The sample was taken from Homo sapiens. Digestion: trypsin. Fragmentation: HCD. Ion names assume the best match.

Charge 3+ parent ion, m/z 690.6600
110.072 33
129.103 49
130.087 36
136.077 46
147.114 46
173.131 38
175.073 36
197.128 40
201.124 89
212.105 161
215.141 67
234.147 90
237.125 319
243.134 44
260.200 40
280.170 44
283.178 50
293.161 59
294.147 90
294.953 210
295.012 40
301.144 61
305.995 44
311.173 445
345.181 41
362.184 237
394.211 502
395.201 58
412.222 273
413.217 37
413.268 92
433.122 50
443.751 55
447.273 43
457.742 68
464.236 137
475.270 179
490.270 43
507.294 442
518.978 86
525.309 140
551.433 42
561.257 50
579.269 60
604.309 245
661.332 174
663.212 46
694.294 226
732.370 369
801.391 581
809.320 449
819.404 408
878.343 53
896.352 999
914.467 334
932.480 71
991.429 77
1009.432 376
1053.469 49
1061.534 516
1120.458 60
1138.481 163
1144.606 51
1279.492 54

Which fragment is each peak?
y1 +K (147.11); y2 +S (234.15); y4 +TE (464.24); y5 +D (579.27); y6 +D (694.29); y7 +D (809.32); y8 +S (896.35); y9 +L (1009.43); y10 +E (1138.48); b3 +(-17.03)-QLH (362.18); b4 +L (475.27); b5 +E (604.31); b6 +G (661.33); b7 +A (732.37); b8 +S (819.40); b9 +L (932.48); b10 +E (1061.53); y1-18 (129.10); y1-17 (130.09); y3-18 (345.18); y5-18 (561.26); y8-18 (878.34); y9-18 (991.43); y10-18 (1120.46); b5-17^2+ (294.15); b8-18 (801.39); b9-18 (914.47); b9-18^2+ (457.74); a2 (197.13); a4 (447.27); int SL-28 (173.13); int SL (201.12); int LE-28 (215.14); int LE (243.13); int SDDD (433.12); H immonium (110.07)

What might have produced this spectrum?
(-17.03)-QLHLEGASLELSDDDTESK, 99%

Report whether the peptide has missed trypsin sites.
Zero.

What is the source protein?
Myosin-10 (MYH10, P35580), residues 1945 to 1963.

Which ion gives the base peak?
At m/z 896.352 the ion is y8, which denotes the last 8 residues (SDDDTESK), charge 1+.

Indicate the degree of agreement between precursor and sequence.
The theoretical value, m/z 690.6552, yields a relative error of +7.0 ppm.